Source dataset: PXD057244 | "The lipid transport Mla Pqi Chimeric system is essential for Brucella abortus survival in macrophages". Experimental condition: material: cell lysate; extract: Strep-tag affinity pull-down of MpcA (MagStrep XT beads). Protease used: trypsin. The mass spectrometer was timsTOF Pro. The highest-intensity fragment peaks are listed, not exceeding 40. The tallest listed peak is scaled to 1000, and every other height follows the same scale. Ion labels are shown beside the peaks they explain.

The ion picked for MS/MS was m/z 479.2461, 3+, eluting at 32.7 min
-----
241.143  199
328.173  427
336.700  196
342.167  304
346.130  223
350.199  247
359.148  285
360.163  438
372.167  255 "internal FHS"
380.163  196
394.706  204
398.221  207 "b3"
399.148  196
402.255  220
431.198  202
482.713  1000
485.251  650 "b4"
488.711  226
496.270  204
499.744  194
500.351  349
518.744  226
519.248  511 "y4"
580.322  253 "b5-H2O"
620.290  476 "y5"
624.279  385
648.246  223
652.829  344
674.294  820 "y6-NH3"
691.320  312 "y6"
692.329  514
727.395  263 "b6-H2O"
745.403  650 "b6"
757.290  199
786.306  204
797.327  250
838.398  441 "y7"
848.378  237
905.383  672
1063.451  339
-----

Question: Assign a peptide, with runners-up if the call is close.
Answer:
1. LFHSLFATEDQK (99%)

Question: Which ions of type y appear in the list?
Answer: y4, y5, y6 and y7.

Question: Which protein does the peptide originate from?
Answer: enoyl-CoA hydratase (BruAb1_2157, Q57A82), residues 229 to 240.